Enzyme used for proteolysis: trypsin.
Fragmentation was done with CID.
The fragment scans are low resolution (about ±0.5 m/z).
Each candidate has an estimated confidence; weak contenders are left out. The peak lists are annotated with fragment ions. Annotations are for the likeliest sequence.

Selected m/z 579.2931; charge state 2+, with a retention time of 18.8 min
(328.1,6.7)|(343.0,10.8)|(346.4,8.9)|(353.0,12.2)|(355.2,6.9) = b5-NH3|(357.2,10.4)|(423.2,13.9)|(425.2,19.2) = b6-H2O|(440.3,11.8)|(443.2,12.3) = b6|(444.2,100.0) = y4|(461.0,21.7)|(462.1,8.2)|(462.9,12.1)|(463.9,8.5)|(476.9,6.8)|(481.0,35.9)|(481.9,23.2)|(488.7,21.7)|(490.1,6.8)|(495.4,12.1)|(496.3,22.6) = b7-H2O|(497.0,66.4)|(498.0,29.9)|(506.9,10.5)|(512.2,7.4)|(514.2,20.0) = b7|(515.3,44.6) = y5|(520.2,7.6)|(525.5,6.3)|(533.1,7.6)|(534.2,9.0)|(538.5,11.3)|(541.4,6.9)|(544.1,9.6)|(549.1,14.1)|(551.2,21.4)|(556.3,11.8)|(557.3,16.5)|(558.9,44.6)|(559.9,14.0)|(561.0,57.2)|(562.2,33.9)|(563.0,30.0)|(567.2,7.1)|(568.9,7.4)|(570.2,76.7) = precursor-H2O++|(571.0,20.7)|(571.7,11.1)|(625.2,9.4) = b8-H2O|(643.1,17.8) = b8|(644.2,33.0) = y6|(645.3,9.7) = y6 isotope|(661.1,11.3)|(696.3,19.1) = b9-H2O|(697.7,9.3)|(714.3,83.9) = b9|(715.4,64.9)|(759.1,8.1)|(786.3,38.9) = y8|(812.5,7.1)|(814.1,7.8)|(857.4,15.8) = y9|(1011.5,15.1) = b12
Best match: ASAAAAAEAPAEK
Posterior probability: 99%
PTMs: none
Chemical formula: C48H80N14O19
Theoretical neutral mass: 1156.5724 Da
Precursor mass error: -0.7 ppm
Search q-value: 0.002
Residues the ladder does not order: A1-A4, P10-E12